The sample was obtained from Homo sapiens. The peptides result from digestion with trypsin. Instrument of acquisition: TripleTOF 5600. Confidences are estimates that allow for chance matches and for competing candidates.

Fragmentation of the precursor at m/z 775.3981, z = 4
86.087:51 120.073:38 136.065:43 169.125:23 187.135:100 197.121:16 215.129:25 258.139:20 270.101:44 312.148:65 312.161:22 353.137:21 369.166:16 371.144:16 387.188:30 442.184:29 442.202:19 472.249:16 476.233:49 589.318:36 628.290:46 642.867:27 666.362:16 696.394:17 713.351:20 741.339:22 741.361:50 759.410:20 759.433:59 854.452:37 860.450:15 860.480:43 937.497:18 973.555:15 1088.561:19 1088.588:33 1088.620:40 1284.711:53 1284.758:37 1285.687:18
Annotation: 476.233 y4+, 589.318 y5+, 759.433 y7+, 860.480 y8+, 973.555 y9+, 1088.588 y10+, 1284.711 y12+, 642.867 y12++, 387.188 y3-H2O+
Plausible peptides:
* TIPGDTAWLLYDTYGFPVDLTGLIAEEK	good
PTMs: none
Molecular formula: C145H216N30O45
Calculated monoisotopic mass: 3097.5536 Da
Error: +3.1 ppm
Matched intensity: 27%
Cleavages seen: 7 of 27
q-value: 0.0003
Protein match: Alanine--tRNA ligase, cytoplasmic (AARS1, P49588)
Protein positions: 405-432
Observed mass: 3097.563 Da
Order not shown by the fragments: T1-F16, P17-V18, G22-L23, A25-K28